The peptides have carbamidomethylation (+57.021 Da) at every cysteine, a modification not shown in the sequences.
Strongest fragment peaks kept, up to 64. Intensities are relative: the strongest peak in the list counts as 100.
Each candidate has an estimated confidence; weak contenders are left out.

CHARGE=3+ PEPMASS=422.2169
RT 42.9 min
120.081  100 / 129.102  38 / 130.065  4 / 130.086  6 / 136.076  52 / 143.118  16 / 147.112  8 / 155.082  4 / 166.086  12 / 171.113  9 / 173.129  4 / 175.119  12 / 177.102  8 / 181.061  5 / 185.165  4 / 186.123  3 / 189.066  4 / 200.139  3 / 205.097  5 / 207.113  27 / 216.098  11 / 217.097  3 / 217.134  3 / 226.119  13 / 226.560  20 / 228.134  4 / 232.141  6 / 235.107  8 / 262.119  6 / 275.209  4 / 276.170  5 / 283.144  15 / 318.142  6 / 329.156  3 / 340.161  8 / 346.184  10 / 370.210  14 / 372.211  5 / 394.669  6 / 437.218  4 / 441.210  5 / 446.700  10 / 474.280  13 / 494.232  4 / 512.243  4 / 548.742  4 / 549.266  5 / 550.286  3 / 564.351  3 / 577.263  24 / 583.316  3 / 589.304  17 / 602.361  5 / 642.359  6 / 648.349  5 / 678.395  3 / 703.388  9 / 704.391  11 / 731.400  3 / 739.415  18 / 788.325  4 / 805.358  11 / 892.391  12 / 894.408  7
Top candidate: SQFYPGYFKK
How sure: 0.99
Competing matches: n/a
Formula: C63H85N13O15 | Calculated monoisotopic mass: 1263.6288 Da | Bonds covered: 6 of 9 | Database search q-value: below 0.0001 | Species: Fervidobacterium pennivorans | Specificity: one end was not made by the enzyme | Residues the ladder does not order: F3-Y4, G6-F8
Peak identities: 147.112 y1, 275.209 y2, 642.359 y5, 739.415 y6, 370.210 y6++, 589.304 y9++, 216.098 b2, 129.102 y1-H2O, 130.086 y1-NH3, 318.142 int(YPG), 120.081 F immonium, 136.076 Y immonium

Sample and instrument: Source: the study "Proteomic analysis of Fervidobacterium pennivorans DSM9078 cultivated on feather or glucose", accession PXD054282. The sample material stems from Fervidobacterium pennivorans DSM 9078. Conditions of this sample: strain: DSM 9078; genome: CP003260. Cleaved with trypsin. Run on Orbitrap Exploris 480.